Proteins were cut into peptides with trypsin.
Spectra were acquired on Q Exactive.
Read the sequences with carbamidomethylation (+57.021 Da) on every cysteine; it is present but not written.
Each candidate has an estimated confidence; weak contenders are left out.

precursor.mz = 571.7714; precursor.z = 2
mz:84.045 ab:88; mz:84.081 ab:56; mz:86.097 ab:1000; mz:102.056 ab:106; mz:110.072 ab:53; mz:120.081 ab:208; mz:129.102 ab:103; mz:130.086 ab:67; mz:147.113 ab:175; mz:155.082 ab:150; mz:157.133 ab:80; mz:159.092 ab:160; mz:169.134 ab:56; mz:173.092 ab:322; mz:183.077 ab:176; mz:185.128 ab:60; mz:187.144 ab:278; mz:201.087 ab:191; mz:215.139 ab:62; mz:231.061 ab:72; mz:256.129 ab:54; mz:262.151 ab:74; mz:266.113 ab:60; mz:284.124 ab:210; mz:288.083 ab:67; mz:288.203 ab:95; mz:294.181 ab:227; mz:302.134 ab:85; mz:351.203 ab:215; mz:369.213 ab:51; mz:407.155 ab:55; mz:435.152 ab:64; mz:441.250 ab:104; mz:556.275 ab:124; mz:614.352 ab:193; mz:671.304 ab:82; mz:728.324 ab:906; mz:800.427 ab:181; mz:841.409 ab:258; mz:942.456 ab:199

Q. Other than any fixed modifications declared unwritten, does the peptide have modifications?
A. No reportable modification.

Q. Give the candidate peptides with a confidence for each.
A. EATLGDDFFK
Estimated confidence: 99%
Could also be: none

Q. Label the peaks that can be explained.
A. {"immonium E-H2O": 84.045, "immonium K-NH3": 84.081, "immonium L/I": 86.097, "a1": 102.056, "immonium F": 120.081, "y1-H2O": 129.102, "y1-NH3": 130.086, "y1": 147.113, "a2": 173.092, "b2-H2O": 183.077, "internal TL-CO": 187.144, "b2": 201.087, "internal TL": 215.139, "internal DD": 231.061, "b3-H2O": 284.124, "internal GDD": 288.083, "y2": 294.181, "b3": 302.134, "internal GDDF": 435.152, "y3": 441.250, "y4": 556.275, "y5": 671.304, "y6": 728.324, "y7": 841.409, "y8": 942.456}

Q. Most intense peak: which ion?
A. You are looking at immonium L/I at m/z 86.097, which corresponds to the immonium ion of leucine or isoleucine.

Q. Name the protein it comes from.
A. Amidase (F7D13_15065, A0ABX6EKC9, Methylocystis rosea), residues 229 to 238; the same sequence is also encoded elsewhere (other genes: 1).

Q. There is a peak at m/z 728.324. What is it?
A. m/z 728.324 is due to y6, that is, the last 6 residues (GDDFFK), charge 1+.

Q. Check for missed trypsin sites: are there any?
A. It has none.